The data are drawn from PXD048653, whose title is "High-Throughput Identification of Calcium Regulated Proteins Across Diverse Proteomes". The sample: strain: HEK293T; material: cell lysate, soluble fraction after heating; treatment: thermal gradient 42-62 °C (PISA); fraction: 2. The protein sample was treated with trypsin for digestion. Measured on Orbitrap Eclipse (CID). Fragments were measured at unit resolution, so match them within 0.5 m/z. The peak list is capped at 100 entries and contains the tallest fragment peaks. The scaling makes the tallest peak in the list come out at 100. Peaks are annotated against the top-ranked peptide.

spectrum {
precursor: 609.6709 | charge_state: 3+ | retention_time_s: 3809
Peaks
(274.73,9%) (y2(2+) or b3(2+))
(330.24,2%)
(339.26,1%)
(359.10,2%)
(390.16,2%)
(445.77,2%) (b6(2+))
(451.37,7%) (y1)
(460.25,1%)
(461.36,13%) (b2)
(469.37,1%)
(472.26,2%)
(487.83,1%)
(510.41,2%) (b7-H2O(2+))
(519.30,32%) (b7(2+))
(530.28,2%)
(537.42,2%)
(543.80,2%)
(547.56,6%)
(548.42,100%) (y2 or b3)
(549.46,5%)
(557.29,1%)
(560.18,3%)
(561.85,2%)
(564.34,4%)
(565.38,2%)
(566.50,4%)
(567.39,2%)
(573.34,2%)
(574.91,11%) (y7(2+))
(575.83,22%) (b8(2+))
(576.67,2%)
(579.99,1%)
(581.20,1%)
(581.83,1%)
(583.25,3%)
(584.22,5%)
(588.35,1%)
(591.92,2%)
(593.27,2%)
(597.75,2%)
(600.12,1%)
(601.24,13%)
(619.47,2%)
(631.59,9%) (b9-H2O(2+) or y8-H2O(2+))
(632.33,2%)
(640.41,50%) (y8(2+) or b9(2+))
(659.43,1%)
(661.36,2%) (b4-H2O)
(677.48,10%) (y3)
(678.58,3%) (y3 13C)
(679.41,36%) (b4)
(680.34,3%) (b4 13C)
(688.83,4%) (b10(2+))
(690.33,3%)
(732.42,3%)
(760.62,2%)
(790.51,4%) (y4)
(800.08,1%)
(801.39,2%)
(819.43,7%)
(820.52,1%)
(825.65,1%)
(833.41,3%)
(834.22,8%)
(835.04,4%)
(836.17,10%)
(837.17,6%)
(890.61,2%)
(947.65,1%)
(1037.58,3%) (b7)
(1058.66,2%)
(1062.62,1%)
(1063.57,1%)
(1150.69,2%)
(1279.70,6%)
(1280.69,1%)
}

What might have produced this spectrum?
(+304.21)-GVSMPNM(+15.99)LEPK(+304.21) (very strong)

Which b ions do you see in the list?
b2, b4, b6, b7, b8 and b10.